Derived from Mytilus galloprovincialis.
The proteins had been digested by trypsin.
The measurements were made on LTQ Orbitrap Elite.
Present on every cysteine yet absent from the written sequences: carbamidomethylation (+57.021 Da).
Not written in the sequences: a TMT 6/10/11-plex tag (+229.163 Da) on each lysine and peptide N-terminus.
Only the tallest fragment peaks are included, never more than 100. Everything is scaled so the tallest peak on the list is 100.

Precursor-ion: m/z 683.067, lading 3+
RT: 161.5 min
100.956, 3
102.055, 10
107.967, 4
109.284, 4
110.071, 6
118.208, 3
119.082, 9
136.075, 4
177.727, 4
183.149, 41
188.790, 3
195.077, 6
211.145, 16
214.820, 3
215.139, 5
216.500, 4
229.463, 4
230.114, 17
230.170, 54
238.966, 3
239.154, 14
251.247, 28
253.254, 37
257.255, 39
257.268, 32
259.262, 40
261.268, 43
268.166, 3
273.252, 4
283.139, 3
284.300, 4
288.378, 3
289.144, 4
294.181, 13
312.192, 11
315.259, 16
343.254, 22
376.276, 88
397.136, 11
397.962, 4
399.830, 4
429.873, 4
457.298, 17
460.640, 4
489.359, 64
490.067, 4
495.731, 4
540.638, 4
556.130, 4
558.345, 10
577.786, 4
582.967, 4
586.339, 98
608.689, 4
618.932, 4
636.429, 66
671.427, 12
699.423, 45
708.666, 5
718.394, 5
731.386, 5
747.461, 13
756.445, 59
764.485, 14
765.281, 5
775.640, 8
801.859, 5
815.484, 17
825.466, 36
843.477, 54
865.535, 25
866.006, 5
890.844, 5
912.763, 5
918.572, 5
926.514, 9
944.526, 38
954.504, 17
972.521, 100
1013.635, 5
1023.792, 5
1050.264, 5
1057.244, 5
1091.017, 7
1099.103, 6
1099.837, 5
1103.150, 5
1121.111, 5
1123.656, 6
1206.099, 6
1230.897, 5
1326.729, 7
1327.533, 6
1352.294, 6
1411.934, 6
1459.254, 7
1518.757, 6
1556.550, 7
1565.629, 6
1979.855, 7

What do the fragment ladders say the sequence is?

The precursor sits at m/z 683.067 with charge 3+, so the neutral mass is 2046.179 Da.

The y ladder begins at 19.018 (water plus a proton) and is read from the C-terminus:
y1 376.276: +357.258 = K(+229.16)
y2 489.359: +113.083 = L/I
y3 636.429: +147.070 = F
y4 764.485: +128.056 = Q
y5 865.535: +101.050 = T
The whole peptide (MH+) lies 1181.65 above the last y ion, matching residues left unassigned

The b ions, taken from the N-terminus, build up from a proton (1.007):
b1 343.254: +342.247 = L/I with the terminal +229.16
b2 457.298: +114.044 = N
b3 586.339: +129.041 = E
b4 699.423: +113.084 = L/I
b5 756.445: +57.022 = G
b6 843.477: +87.032 = S
b7 972.521: +129.044 = E

Joining the ladders at b 972.521 and y 865.535: 210.14 = a gap that fits L/I + P (order open)

The steps fix LNELGSE<210.14>TQFLK, where a mass stands for residues that they leave open. Read L as L or I.

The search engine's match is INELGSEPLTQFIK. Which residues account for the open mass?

Gap 210.14 -> PL (210.137)
Whole peptide: calculated 2046.177 Da, measured 2046.179.

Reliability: 99%
Assignments:
376.28: y1
489.36: y2
636.43: y3
764.49: y4
865.54: y5
343.25: b1
457.30: b2
586.34: b3
699.42: b4
756.45: b5
843.48: b6
972.52: b7
747.46: y4-NH3
825.47: b6-H2O
954.50: b7-H2O
315.26: a1
558.35: a3
671.43: a4
815.48: a6
944.53: a7
183.15: PL-CO internal
211.15: PL internal
215.14: LT internal
230.11: TQ internal
294.18: PLT-H2O internal
312.19: PLT internal
102.06: imm(E)
230.17: tag ion